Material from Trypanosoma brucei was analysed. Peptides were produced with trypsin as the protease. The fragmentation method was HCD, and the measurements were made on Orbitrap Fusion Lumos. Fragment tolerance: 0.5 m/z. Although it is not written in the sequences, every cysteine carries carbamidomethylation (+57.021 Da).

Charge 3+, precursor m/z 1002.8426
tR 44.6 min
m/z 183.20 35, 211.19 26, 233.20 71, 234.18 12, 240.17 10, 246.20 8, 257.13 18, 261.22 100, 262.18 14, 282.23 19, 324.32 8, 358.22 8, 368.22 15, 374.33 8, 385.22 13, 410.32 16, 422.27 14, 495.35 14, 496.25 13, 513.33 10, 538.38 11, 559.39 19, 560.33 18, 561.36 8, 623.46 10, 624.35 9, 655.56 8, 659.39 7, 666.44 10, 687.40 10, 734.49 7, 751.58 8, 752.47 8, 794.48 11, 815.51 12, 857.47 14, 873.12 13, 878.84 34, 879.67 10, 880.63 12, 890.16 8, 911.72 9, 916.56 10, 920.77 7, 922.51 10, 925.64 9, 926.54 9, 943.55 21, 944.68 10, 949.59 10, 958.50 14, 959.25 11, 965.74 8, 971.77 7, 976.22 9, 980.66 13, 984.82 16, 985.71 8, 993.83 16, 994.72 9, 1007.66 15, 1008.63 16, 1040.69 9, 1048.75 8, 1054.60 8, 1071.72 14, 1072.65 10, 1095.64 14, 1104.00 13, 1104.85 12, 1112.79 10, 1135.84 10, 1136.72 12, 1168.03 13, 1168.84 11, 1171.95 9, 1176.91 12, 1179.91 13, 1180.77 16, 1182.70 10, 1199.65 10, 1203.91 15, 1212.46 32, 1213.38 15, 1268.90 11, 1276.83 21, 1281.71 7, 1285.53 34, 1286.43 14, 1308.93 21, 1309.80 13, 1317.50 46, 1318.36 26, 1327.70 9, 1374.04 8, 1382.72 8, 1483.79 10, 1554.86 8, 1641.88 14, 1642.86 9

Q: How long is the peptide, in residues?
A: 24 residues in total.

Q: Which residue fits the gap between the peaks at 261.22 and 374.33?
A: The gap comes to 113.11. The residue that fits is leucine or isoleucine (L/I), residue mass 113.08.

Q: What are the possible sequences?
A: LFLPIAQQQQQQQQQQQQQQHM[+15.9949]QK
Match probability: 99%

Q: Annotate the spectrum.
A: 261.22 = b2; 233.20 = a2; 1317.50 = y21^2; 878.84 = y21^3; 1212.46 = y19^2; 943.55 = y7; 559.39 = y4; 984.82 = y15^2; 1071.72 = y8; 422.27 = y3; 1176.91 = y18^2; 815.51 = y6; 1268.90 = y20^2; 1072.65 = y8 isotope; 687.40 = y5; 944.68 = y7 isotope; 1112.79 = y17^2; 1182.70 = y9-17; 1199.65 = y9; 1327.70 = y10; 911.72 = b8; 1374.04 = y22^2; 374.33 = b3; 655.56 = b6; 1048.75 = y16^2; 1054.60 = y8-17; 920.77 = y14^2

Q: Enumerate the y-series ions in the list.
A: y3, y4, y5, y6, y7, y8, y9, y10, y14, y15, y16, y17, y18, y19, y20, y21 and y22.

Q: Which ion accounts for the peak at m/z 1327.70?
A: The ion y10 gives the peak at m/z 1327.70; it corresponds to the last 10 residues (QQQQQQHMQK), charge 1+.

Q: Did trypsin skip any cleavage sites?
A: Count: 0.

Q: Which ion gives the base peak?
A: The peak at m/z 261.22 is the ion b2, which here means the first 2 residues (LF), charge 1+.